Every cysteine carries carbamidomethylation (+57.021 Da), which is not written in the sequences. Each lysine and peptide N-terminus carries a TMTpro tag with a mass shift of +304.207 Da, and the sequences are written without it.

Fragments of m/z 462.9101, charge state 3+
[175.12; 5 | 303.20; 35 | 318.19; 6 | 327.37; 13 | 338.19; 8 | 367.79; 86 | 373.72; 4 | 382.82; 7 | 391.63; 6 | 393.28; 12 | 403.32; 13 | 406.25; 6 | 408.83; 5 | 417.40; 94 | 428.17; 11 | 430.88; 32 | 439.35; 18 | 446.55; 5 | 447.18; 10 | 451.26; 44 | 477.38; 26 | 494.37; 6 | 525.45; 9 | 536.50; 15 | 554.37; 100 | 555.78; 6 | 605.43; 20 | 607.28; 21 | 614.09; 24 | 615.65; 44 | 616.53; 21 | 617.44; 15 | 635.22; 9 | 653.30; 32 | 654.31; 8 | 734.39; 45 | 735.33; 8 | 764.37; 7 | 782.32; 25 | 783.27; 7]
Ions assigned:
mz,ion
175.12,y1
338.19,y2
439.35,y3
554.37,y4
653.30,y5
327.37,y5++
782.32,y6
391.63,y6++
406.25,b1
477.38,b2
605.43,b3
734.39,b4
367.79,b4++
417.40,b5++
525.45,b7++
607.28,b8++
318.19,y5-H2O++
764.37,y6-H2O
382.82,y6-H2O++
654.31,y5 isotope
735.33,b4 isotope
783.27,y6 isotope
Call: TAQEVDTYR
How sure: 0.99
Other possibilities: none close
Modifications: only the fixed ones | Molecular formula: C53[13C]7H96N14[15N]2O21 | Monoisotopic mass: 1385.7111 Da | Precursor mass error: -1.9 ppm | Explained intensity: 64% | Backbone bonds with an ion: 8 of 8 | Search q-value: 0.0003 | Neutral mass: 1385.708 Da | Order not fixed by the main ion series: none

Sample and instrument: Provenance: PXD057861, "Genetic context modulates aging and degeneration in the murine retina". The sample comes from Mus musculus. The sample: material: retina; mixed conditions: nine mouse strains at 4, 12 and 18 months, both sexes, plus pooled carrier channel. Proteins were cut into peptides with trypsin. Instrument: Orbitrap Eclipse, CID. Fragment tolerance: 0.5 m/z.